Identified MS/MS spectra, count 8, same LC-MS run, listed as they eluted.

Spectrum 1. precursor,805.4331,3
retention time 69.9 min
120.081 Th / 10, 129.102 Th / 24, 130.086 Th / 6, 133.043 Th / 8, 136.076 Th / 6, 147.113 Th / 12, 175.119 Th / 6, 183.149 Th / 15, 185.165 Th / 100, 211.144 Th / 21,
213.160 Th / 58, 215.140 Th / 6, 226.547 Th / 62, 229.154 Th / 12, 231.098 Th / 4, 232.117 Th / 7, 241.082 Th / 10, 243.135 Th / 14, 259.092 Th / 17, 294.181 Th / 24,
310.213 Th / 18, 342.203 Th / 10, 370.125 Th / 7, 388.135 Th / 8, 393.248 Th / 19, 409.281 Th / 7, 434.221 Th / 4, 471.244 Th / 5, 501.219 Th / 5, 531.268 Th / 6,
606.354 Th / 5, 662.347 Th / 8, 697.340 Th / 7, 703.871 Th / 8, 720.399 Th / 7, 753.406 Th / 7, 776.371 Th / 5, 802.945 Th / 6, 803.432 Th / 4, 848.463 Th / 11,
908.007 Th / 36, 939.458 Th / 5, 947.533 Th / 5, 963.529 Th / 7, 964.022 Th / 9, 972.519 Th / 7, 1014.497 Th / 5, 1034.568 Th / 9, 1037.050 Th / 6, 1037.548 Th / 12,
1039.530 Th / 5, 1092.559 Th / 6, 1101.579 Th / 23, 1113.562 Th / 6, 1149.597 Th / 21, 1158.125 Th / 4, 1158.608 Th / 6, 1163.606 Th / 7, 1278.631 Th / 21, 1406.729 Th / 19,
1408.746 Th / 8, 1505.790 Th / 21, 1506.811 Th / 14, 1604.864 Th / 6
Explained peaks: 147.113 = y1 +K, 294.181 = y2 +F, 393.248 = y3 +V, 606.354 = y5 +NV, 720.399 = y6 +N, 848.463 = y7 +Q, 947.533 = y8 +V, 1034.568 = y9 +S, 1163.606 = y10 +E, 1278.631 = y11 +D, 1406.729 = y12 +K, 703.871 = y12++, 1505.790 = y13 +V, 753.406 = y13++, 1604.864 = y14 +V, 802.945 = y14++, 908.007 = y16++ +PL, 972.519 = y17++ +E, 1037.050 = y18++ +E, 1101.579 = y19++ +E, 1158.125 = y20++ +L, 213.160 = b2 +VL, 342.203 = b3 +E, 471.244 = b4 +E, 697.340 = b6 +EP, 129.102 = y1-H2O, 130.086 = y1-NH3, 963.529 = y17-H2O++, 964.022 = y17-NH3++, 1092.559 = y19-H2O++, 1149.597 = y20-NH3++, 185.165 = a2, 183.149 = internal-PL-CO, 211.144 = internal-PL, 215.140 = internal-LE-CO, 231.098 = internal-EE-CO, 241.082 = internal-EE-H2O, 243.135 = internal-LE, 259.092 = internal-EE, 310.213 = internal-PLV, 370.125 = internal-EEE-H2O, 388.135 = internal-EEE, 409.281 = internal-PLVV, 501.219 = internal-LEEE, 120.081 = immonium F, 1037.548 = y18++ isotope
Proposed sequence: VLEEEPLVVKDESVQNNVVFK
Chance of being right: 0.99
Close rivals: nothing close
Matched intensity: 79%
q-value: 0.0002
Protein's organism: Fervidobacterium changbaicum

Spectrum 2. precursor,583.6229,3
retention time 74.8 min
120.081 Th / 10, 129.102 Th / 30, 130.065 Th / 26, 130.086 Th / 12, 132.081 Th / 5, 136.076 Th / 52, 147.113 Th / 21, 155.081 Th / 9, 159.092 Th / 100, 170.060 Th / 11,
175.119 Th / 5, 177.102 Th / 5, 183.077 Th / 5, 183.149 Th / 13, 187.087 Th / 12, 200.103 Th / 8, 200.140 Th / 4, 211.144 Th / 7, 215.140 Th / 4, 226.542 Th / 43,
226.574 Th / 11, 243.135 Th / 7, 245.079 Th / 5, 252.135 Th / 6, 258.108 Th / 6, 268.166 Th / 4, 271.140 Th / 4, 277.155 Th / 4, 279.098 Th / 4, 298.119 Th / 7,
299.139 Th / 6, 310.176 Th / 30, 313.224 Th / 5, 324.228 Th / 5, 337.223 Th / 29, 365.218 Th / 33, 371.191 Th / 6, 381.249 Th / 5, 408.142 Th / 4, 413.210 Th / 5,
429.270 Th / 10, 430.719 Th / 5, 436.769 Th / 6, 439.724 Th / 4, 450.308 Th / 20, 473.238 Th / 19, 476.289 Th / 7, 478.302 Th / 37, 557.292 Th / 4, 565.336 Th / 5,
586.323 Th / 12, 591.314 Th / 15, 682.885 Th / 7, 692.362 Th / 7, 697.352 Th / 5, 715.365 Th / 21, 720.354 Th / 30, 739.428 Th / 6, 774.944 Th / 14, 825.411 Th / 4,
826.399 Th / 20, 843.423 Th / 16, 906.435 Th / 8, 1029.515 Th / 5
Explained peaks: 147.113 = y1 +K, 310.176 = y2 +Y, 473.238 = y3 +Y, 586.323 = y4 +L, 715.365 = y5 +E, 843.423 = y6 +Q, 1029.515 = y7 +W, 200.140 = b2 +KA, 313.224 = b3 +L, 476.289 = b4 +Y, 591.314 = b5 +D, 720.354 = b6 +E, 906.435 = b7 +W, 129.102 = y1-H2O, 130.086 = y1-NH3, 697.352 = y5-H2O, 825.411 = y6-H2O, 826.399 = y6-NH3, 413.210 = y6-H2O++, 692.362 = a6, 215.140 = internal-EL-CO, 243.135 = internal-EL, 245.079 = internal-DE, 258.108 = internal-QE, 277.155 = internal-LY, 279.098 = internal-YD, 371.191 = internal-QEL, 408.142 = internal-YDE, 136.076 = immonium Y, 159.092 = immonium W
Proposed sequence: KALYDEWQELYYK
Chance of being right: 0.99
Close rivals: nothing close
Matched intensity: 55%
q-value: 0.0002
Protein's organism: Fervidobacterium changbaicum

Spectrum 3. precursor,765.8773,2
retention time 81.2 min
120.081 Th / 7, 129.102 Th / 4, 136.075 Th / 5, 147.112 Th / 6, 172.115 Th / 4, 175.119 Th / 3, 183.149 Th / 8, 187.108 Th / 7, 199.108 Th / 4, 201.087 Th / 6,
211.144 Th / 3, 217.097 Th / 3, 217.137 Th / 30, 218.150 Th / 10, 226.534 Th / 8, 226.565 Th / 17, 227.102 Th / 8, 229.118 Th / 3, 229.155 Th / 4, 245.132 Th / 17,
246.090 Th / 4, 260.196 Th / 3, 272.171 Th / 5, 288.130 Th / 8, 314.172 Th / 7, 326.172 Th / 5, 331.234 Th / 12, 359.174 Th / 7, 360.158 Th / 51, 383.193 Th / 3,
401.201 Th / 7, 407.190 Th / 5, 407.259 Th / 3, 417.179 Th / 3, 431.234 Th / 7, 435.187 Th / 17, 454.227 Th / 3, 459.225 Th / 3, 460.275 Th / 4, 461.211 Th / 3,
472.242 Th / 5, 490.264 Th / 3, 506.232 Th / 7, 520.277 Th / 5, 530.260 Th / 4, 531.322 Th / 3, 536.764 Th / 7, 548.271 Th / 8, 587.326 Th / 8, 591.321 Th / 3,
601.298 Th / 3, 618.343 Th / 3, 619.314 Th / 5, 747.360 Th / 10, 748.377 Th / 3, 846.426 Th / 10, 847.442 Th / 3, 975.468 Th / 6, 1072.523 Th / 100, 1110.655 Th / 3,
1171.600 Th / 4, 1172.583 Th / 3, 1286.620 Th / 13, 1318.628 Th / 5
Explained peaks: 175.119 = y1 +R, 272.171 = y2 +P, 587.326 = y5 +PFA, 747.360 = y6 +C[+57.0215], 846.426 = y7 +V, 975.468 = y8 +E, 1072.523 = y9 +P, 536.764 = y9++, 1171.600 = y10 +V, 1286.620 = y11 +D, 245.132 = b2 +MI, 360.158 = b3 +D, 459.225 = b4 +V, 217.137 = a2, 431.234 = a4, 199.108 = internal-PE-CO, 227.102 = internal-PE, 229.118 = internal-ID, 326.172 = internal-VPE, 120.081 = immonium F
Proposed sequence: MIDVPEVC[+57.0215]PFAPR
Chance of being right: 0.99
Close rivals: nothing close
Matched intensity: 56%
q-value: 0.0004
Protein's organism: Fervidobacterium changbaicum

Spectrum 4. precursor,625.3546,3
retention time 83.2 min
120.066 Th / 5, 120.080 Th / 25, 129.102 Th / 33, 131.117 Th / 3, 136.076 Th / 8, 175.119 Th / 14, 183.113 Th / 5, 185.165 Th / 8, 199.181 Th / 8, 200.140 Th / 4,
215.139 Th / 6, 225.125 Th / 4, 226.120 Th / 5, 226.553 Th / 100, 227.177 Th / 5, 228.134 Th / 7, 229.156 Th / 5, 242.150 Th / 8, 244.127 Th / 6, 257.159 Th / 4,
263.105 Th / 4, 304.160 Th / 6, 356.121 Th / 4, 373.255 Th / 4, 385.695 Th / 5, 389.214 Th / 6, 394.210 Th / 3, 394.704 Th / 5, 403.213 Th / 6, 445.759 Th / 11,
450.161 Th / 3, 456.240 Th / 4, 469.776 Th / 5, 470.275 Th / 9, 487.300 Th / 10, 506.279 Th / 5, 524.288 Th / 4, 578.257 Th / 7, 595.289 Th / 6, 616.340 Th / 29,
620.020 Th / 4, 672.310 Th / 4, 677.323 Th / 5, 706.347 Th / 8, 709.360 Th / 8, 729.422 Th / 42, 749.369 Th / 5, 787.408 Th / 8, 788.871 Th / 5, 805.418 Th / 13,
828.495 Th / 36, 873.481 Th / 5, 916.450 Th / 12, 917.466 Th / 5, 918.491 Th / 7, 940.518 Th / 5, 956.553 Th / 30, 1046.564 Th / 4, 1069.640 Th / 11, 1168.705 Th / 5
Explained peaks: 175.119 = y1 +R, 373.255 = y3 +VV, 487.300 = y4 +N, 616.340 = y5 +E, 729.422 = y6 +I, 828.495 = y7 +V, 956.553 = y8 +Q, 1069.640 = y9 +I, 1168.705 = y10 +V, 873.481 = y15++, 578.257 = b5, 706.347 = b6 +K, 805.418 = b7 +V, 403.213 = b7++, 1046.564 = b9 +IQ, 257.159 = y2-NH3, 470.275 = y4-NH3, 469.776 = y8-H2O++, 787.408 = b7-H2O, 394.210 = b7-H2O++, 394.704 = b7-NH3++, 200.140 = internal-QV-CO, 228.134 = internal-QV, 242.150 = internal-IQ, 244.127 = internal-DK, 450.161 = internal-GNYD, 136.076 = immonium Y
Proposed sequence: KGNYDKVIQVIENVVR
Chance of being right: 0.99
Close rivals: nothing close
Matched intensity: 48%
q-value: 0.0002
Protein's organism: Fervidobacterium changbaicum

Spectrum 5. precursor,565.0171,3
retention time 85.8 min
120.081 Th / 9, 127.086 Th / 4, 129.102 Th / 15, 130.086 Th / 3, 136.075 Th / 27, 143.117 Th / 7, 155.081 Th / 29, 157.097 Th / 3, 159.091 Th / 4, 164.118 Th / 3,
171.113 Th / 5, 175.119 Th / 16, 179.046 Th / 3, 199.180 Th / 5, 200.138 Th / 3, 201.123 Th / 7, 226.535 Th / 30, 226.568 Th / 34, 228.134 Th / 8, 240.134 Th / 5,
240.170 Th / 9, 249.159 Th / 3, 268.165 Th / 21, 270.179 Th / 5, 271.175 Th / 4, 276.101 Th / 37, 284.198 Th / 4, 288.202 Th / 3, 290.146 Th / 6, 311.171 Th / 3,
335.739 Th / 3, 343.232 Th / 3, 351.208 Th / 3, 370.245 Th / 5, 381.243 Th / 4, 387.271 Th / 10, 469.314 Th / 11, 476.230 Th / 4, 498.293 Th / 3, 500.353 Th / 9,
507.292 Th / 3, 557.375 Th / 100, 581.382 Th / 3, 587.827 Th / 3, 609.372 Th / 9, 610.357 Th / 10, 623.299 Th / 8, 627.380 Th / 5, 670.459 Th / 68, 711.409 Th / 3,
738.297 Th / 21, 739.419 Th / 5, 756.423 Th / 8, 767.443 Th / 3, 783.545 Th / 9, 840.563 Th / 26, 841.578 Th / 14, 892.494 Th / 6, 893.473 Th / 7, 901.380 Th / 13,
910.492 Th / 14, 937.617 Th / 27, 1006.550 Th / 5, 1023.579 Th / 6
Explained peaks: 175.119 = y1 +R, 288.202 = y2 +L, 387.271 = y3 +V, 500.353 = y4 +L, 557.375 = y5 +G, 670.459 = y6 +I, 783.545 = y7 +I, 840.563 = y8 +G, 937.617 = y9 +P, 469.314 = y9++, 370.245 = b3 +QKL, 627.380 = b6 +TGV, 756.423 = b7 +E, 910.492 = b9 +PG, 1023.579 = b10 +I, 271.175 = y2-NH3, 240.134 = b2-NH3, 120.081 = b2-H2O++, 609.372 = b6-H2O, 610.357 = b6-NH3, 892.494 = b9-H2O, 893.473 = b9-NH3, 1006.550 = b10-NH3, 127.086 = internal-PG-CO, 129.102 = internal-GV-CO, 143.117 = internal-GI-CO, 155.081 = internal-PG, 157.097 = internal-GV, 171.113 = internal-GI, 268.165 = internal-PGI, 270.179 = internal-GLV, 284.198 = internal-GII, 343.232 = internal-KLT
Proposed sequence: QKLTGVEPGIIGLVLR
Chance of being right: 0.99
Close rivals: nothing close
Matched intensity: 63%
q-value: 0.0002
Protein's organism: Fervidobacterium changbaicum

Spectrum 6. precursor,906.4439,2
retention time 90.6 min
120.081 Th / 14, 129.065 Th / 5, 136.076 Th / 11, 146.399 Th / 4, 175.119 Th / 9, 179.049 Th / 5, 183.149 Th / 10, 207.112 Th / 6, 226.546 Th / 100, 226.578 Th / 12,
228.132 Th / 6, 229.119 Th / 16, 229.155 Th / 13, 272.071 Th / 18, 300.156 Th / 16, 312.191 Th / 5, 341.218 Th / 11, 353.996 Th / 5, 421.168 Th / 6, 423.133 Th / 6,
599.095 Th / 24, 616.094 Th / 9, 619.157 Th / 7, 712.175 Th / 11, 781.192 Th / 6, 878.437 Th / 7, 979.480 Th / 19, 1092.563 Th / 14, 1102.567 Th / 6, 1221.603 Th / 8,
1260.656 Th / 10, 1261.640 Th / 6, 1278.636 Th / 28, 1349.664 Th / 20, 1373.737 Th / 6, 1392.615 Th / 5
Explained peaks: 175.119 = y1 +R, 878.437 = y7, 979.480 = y8 +T, 1092.563 = y9 +I, 1221.603 = y10 +E, 1278.636 = y11 +G, 1349.664 = y12 +A, 229.119 = b2 +LD, 300.156 = b3 +A, 120.081 = immonium F, 136.076 = immonium Y
Proposed sequence: LDAYAGEITNAEELFR
Chance of being right: 0.99
Close rivals: nothing close
Matched intensity: 35%
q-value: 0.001
Protein's organism: Fervidobacterium changbaicum

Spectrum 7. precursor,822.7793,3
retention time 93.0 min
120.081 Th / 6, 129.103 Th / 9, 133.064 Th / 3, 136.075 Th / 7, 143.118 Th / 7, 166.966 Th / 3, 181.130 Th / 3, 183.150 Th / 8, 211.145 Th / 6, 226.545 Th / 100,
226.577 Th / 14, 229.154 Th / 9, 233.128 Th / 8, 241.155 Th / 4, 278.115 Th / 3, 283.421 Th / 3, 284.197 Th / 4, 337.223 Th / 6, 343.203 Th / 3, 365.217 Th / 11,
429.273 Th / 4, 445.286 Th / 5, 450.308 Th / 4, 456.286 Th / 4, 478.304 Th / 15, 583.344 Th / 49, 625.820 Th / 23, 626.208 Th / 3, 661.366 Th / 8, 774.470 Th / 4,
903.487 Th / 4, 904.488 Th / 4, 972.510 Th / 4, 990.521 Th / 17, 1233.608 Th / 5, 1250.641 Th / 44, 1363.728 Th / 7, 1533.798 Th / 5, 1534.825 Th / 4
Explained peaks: 445.286 = y4, 661.366 = y6 +TD, 903.487 = y8 +EI, 1250.641 = y11 +PYS, 625.820 = y11++, 1363.728 = y12 +I, 1533.798 = y14 +GI, 990.521 = b10, 129.103 = y1-H2O, 1233.608 = y11-NH3, 972.510 = b10-H2O, 143.118 = a2, 284.197 = internal-IGI, 136.075 = immonium Y, 904.488 = y8 isotope
Proposed sequence: IGSYNLTAIGIIPYSEITDAARK
Chance of being right: 0.90
Close rivals: nothing close
Matched intensity: 35%
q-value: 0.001
Protein's organism: Fervidobacterium changbaicum

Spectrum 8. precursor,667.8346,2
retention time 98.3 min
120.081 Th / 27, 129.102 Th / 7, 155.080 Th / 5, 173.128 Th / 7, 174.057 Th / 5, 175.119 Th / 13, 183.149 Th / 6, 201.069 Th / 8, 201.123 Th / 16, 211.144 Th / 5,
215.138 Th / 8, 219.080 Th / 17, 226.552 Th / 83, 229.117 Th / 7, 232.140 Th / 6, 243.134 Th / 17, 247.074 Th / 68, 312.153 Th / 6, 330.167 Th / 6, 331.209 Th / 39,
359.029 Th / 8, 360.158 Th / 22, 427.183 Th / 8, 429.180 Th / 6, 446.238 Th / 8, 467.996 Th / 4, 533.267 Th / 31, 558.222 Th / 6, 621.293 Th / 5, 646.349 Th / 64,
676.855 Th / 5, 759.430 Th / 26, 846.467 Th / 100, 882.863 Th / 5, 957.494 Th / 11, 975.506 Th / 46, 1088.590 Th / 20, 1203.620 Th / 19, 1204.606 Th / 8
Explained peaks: 175.119 = y1 +R, 232.140 = y2 +G, 331.209 = y3 +V, 446.238 = y4 +D, 533.267 = y5 +S, 646.349 = y6 +L, 759.430 = y7 +I, 846.467 = y8 +S, 975.506 = y9 +E, 1088.590 = y10 +L, 1203.620 = y11 +D, 247.074 = b2 +MD, 360.158 = b3 +L, 957.494 = y9-H2O, 558.222 = b5-H2O, 219.080 = a2, 173.128 = internal-SI-CO, 201.123 = internal-SI, 215.138 = internal-LE-CO, 229.117 = internal-DL, 243.134 = internal-LE, 312.153 = internal-LES-H2O, 330.167 = internal-LES
Proposed sequence: MDLESILSDVGR
Chance of being right: 0.99
Close rivals: nothing close
Matched intensity: 74%
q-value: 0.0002
Protein's organism: Fervidobacterium changbaicum

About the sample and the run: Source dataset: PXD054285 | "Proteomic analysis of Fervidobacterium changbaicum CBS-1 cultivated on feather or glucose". The biological source of the sample is Fervidobacterium changbaicum. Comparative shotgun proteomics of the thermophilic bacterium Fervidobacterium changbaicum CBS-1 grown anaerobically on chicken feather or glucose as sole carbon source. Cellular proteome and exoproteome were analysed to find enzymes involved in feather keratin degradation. Recorded for this sample: strain: CBS-1; genome: CP026721. The digest was prepared with trypsin. Analysis was carried out on Orbitrap Exploris 480.